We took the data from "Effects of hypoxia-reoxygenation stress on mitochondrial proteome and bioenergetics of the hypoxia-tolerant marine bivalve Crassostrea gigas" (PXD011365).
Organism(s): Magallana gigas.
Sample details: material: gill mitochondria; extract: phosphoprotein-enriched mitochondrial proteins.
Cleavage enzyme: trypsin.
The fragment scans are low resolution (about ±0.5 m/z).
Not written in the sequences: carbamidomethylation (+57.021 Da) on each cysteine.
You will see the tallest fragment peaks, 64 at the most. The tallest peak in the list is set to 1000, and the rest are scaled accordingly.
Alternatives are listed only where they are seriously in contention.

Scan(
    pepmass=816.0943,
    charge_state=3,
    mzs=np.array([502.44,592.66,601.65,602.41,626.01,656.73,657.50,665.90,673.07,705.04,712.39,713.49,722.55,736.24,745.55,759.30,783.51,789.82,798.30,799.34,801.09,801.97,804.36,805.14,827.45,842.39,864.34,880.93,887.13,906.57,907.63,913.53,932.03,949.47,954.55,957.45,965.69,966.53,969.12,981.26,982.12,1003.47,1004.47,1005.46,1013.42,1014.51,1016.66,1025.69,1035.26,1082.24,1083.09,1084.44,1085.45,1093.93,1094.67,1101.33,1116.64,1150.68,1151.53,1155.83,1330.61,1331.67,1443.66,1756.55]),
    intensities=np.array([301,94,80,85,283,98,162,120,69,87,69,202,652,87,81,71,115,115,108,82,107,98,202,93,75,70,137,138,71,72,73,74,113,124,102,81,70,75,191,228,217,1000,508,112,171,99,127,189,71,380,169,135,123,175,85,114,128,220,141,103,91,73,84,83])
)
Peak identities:
m/z 759.30: y6
m/z 906.57: y7 +F
m/z 1003.47: y8 +P
m/z 502.44: y8(2+)
m/z 1116.64: y9 +L
m/z 745.55: y13(2+)
m/z 842.39: b7
m/z 957.45: b8 +D
m/z 601.65: b11(2+) +SGT
m/z 1330.61: b12 +Q
m/z 665.90: b12(2+)
m/z 1443.66: b13 +L
m/z 722.55: b13(2+)
m/z 965.69: b17(2+)
m/z 1093.93: b19(2+) +WA
m/z 1150.68: b20(2+) +I
m/z 712.39: b6-NH3
m/z 713.49: b13-H2O(2+)
m/z 1004.47: y8 M+1
m/z 1331.67: b12 M+1
Candidate: LIINDCLDSGTQLPFIEWAIK [90%]
Modifications: only the fixed ones
Monoisotopic mass: 2445.2614 Da
Intensity explained: 43%
Backbone bonds with an ion: 10 of 20
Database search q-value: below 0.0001
Protein: Arb2 domain-containing protein (CGI_10003651, K1R8U3)
Protein positions: 222-242
Species: Magallana gigas